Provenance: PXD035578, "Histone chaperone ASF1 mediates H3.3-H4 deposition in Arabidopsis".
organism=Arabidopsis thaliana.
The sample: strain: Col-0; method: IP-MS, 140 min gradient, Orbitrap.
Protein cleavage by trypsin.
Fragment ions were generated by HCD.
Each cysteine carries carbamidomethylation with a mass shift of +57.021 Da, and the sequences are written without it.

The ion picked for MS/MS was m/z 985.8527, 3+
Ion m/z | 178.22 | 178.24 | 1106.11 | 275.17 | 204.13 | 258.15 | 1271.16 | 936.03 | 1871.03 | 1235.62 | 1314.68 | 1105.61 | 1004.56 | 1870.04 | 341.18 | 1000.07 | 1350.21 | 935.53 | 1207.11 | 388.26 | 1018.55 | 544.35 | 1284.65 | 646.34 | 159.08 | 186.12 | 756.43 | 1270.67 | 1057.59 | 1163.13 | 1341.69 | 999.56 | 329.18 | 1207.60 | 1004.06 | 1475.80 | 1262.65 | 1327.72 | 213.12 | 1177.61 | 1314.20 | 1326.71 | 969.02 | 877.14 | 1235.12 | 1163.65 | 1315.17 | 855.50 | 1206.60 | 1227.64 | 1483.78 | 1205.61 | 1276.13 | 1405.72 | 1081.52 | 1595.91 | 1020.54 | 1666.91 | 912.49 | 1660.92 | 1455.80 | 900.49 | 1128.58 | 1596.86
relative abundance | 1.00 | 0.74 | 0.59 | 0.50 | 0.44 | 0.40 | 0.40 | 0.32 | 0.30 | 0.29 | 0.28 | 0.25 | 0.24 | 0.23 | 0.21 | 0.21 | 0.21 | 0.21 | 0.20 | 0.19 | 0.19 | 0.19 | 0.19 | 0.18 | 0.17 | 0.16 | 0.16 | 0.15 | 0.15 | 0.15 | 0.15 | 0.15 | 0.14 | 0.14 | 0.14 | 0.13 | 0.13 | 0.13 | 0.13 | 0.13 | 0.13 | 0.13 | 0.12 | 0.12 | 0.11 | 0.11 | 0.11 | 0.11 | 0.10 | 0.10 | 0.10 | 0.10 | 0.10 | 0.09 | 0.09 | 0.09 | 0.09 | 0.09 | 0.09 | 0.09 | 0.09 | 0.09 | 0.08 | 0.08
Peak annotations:
| m/z | ion |
|---|---|
| 204.13 | y_2 +GK |
| 275.17 | y_3 +A |
| 388.26 | y_4 +I |
| 544.35 | y_6 +GV |
| 1020.54 | y_10 |
| 1475.80 | y_14 |
| 1870.04 | y_18 |
| 935.53 | y_18++ |
| 999.56 | y_19++ +K |
| 1105.61 | y_21++ +PD |
| 1270.67 | y_24++ +SEN |
| 1314.20 | y_25++ +S |
| 159.08 | b_2 +SA |
| 258.15 | b_3 +V |
| 329.18 | b_4 +A |
| 1206.60 | b_23++ |
| 1235.12 | b_24++ +G |
| 1284.65 | b_25++ +V |
| 186.12 | y_2-H2O |
| 1276.13 | b_25-NH3++ |
| 341.18 | int PDK |
| 936.03 | y_18++ M+1 |
| 1106.11 | y_21++ M+1 |
| 1207.11 | b_23++ M+1 |
| 1235.62 | b_24++ M+1 |
| 1271.16 | y_24++ M+1 |
| 1871.03 | y_18 M+1 |
Peptide: SAVASSENPDKPIALAVERPTYDGVIAGK
Posterior probability: 99%
Other possibilities: none close
Modifications: none
Bonds covered: 14 of 28
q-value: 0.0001
Observed mass: 2954.536 Da